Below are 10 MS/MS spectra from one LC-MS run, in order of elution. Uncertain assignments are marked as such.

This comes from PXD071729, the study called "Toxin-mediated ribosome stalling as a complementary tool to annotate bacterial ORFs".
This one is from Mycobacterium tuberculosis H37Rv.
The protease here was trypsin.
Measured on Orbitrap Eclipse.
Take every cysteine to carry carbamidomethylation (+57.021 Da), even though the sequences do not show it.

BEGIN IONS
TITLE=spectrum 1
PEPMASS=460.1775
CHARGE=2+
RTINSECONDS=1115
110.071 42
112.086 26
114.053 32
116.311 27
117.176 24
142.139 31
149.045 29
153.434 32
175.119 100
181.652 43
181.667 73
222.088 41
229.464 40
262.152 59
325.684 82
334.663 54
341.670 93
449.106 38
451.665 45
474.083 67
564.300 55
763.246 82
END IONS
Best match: none found

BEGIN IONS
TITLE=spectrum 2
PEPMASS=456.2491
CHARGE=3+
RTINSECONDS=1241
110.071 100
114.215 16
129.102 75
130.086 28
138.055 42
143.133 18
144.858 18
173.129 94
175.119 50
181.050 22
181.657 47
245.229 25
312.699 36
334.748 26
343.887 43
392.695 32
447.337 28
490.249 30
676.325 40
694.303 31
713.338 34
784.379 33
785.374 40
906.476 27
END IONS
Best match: no confident match

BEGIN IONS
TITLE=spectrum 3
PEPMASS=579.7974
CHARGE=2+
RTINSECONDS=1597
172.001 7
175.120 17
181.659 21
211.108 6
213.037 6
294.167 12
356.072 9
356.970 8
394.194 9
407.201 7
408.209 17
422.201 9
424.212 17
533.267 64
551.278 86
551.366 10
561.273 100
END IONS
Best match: no peptide assigned

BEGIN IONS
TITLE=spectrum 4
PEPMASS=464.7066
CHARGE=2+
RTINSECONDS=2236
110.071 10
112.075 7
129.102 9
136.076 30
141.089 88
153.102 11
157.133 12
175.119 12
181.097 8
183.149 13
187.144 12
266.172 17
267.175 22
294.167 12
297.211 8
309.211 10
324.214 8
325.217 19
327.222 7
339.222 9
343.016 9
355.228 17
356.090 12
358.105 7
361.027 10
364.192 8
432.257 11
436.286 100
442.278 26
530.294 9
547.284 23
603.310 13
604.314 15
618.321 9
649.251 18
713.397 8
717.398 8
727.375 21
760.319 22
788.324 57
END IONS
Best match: unknown

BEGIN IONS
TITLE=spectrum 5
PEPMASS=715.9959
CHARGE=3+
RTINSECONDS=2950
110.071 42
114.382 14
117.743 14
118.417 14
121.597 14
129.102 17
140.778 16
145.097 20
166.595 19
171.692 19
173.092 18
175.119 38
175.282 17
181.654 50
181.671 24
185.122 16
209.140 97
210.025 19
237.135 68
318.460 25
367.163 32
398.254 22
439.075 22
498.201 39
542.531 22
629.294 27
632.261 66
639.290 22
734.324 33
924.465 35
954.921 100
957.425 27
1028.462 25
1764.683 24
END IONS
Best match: no peptide assigned

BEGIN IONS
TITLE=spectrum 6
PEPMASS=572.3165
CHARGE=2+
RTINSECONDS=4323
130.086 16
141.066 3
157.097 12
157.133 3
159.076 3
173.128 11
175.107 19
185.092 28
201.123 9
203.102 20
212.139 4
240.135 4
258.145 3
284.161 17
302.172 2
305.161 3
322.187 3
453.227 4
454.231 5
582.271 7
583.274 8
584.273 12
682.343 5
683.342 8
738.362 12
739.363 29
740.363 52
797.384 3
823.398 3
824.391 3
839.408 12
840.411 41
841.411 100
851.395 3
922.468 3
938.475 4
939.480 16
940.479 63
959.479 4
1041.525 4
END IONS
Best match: unassigned

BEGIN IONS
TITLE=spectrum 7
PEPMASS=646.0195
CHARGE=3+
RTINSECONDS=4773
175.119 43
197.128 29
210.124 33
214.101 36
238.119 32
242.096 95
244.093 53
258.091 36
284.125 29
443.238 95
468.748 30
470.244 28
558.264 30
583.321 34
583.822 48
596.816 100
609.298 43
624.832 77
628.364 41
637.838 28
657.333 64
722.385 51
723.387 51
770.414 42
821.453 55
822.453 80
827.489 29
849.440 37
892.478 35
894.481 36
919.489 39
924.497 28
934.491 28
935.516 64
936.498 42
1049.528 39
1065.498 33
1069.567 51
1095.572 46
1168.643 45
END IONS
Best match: unidentified

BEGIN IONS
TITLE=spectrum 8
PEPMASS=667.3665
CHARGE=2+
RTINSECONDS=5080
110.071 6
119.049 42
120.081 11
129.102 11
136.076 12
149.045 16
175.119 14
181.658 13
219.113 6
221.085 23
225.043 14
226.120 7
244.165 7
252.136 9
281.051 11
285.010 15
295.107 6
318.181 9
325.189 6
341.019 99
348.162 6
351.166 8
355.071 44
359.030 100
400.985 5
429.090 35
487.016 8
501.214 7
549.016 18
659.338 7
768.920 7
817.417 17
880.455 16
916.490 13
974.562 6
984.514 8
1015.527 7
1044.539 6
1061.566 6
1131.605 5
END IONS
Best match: unassigned

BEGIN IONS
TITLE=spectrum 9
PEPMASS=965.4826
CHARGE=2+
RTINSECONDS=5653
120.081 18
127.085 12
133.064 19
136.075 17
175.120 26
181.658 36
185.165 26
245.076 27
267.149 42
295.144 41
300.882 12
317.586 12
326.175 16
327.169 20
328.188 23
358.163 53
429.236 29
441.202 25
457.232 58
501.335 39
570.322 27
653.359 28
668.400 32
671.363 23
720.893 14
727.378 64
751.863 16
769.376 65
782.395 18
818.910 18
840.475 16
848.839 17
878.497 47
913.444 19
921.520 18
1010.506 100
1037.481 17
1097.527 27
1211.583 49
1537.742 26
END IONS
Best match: unknown

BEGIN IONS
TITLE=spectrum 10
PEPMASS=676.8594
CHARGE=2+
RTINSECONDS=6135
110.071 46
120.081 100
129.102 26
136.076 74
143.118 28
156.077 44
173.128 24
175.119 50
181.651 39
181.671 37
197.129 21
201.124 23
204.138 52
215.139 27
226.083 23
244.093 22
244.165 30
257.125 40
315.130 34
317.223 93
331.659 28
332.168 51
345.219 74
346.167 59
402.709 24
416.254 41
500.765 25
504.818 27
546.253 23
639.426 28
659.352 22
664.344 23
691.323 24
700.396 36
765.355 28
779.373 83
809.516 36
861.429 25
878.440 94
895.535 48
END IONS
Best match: unassigned